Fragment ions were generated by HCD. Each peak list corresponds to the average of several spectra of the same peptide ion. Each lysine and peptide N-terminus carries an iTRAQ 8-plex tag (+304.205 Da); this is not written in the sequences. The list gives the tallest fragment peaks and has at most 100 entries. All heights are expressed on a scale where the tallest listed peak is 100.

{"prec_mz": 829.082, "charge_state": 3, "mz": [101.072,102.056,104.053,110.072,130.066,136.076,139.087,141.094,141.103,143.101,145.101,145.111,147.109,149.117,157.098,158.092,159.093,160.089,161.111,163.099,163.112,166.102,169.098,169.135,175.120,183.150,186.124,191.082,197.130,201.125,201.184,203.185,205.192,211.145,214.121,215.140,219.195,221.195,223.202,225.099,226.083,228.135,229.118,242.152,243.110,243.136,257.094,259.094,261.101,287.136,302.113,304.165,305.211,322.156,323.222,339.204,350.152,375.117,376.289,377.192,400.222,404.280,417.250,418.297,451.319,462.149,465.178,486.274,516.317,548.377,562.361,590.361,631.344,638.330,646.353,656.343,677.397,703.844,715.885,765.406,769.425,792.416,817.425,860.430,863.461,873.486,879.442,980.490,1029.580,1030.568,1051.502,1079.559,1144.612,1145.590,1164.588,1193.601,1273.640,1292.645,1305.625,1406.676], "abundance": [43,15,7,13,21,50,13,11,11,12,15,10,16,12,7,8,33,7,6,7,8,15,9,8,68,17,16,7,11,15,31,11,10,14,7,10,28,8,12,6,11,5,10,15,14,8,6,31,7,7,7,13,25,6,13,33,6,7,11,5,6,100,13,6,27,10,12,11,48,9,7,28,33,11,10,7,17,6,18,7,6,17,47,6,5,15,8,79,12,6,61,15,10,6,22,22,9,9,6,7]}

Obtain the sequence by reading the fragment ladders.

Since the precursor at m/z 829.082 has charge 3+, its neutral mass is 2484.224 Da.

Take water plus a proton (19.018) as the start and read the y series from the C-terminus:
y1 175.120: +156.102 = R
y2 304.165: +129.045 = E
y3 417.250: +113.085 = L/I
y4 516.317: +99.067 = V
y5 631.344: +115.027 = D
y6 817.425: +186.081 = W
y7 980.490: +163.065 = Y
y8 1079.559: +99.069 = V
y9 1193.601: +114.042 = N
Last y -> MH+ (whole peptide): 1291.63 = a gap, not read here

b ions, from the N-terminus, starting at a proton (1.007):
b1 404.280: +403.273 = V with the terminal +304.21
b2 590.361: +186.081 = W
b3 677.397: +87.036 = S
b4 792.416: +115.019 = a gap consistent with D
b5 879.442: +87.026 = S
b7 1051.502: +172.060 = a mass that would fit D + G
b8 1164.588: +113.086 = L/I
b9 1292.645: +128.057 = Q
b10 1406.676: +114.031 = N

Reading, N- to C-terminus: VWS<gap 115.019>S<gap 172.060>LQNVYWDVLER (unresolved stretches are given as masses). Each L may be isoleucine.

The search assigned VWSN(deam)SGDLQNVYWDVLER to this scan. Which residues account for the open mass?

The gap of 115.019 is N(deam), calculated 115.027.
The gap of 172.060 is GD, calculated 172.048.
The peptide's calculated mass is 2484.223 Da.

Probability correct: 99%
Peaks accounted for: 101.072 (imm(Q)), 102.056 (imm(E)), 136.076 (imm(Y)), 158.092 (y(1)-NH3), 159.093 (imm(W)), 175.120 (y(1)), 186.124 (internal-NV-CO), 201.125 (internal-DL-CO), 214.121 (internal-NV), 215.140 (internal-LE-CO), 229.118 (internal-DL), 242.152 (internal-LQ), 243.110 (internal-QN), 243.136 (internal-LE), 287.136 (y(2)-NH3), 302.113 (internal-WD), 304.165 (y(2)), 305.211 (whole tag), 322.156 (internal-YW-CO), 350.152 (internal-YW), 375.117 (internal-N(deam)SGD), 376.289 (a(1)), 400.222 (y(3)-NH3), 404.280 (b(1)), 417.250 (y(3)), 465.178 (internal-YWD), 516.317 (y(4)), 562.361 (a(2)), 590.361 (b(2)), 631.344 (y(5)), 677.397 (b(3)), 792.416 (b(4)), 817.425 (y(6)), 879.442 (b(5)), 980.490 (y(7)), 1051.502 (b(7)), 1079.559 (y(8)), 1164.588 (b(8)), 1193.601 (y(9)), 1292.645 (b(9)), 1406.676 (b(10))